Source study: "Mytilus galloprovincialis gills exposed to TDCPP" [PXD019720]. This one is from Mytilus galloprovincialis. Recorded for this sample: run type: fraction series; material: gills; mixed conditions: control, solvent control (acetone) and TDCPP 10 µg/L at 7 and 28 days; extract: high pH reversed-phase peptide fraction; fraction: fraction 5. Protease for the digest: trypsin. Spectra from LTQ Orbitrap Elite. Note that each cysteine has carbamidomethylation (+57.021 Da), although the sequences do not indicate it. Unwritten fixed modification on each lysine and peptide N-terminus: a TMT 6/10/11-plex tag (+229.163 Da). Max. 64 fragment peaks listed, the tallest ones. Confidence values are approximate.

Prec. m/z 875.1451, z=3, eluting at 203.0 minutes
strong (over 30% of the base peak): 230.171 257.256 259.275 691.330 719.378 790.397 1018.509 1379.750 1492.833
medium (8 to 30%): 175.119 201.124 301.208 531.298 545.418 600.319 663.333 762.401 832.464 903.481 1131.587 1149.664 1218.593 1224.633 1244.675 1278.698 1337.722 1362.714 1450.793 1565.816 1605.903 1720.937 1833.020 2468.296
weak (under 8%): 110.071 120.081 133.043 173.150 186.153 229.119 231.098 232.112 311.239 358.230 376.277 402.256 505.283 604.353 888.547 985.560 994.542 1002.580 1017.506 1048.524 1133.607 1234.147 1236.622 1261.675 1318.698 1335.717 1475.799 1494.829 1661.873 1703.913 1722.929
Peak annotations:
175.119: y1 +R
888.547: y5
1149.664: y7 +FN
1278.698: y8 +E
1379.750: y9 +T
1492.833: y10 +L
1605.903: y11 +L
1720.937: y12 +D
301.208: b1 +A
402.256: b2 +T
531.298: b3 +E
691.330: b4 +C
790.397: b5 +V
903.481: b6 +L
1018.509: b7 +D
1131.587: b8 +L
1244.675: b9 +L
985.560: y6-NH3
1261.675: y8-NH3
1362.714: y9-NH3
1475.799: y10-NH3
1703.913: y12-NH3
663.333: a4
762.401: a5
201.124: int(LD-CO)
229.119: int(LD)
231.098: int(TE)
120.081: F immonium
133.043: C(cam) immonium
230.171: cleaved tag
What it could be:
#1 ATECVLDLLTEFNKVQER, high, 98%
Mass error: +1.6 ppm
Protein's organism: Mytilus galloprovincialis
Observed mass: 2622.413 Da
Residues the ladder does not order: F12-N13, K14-E17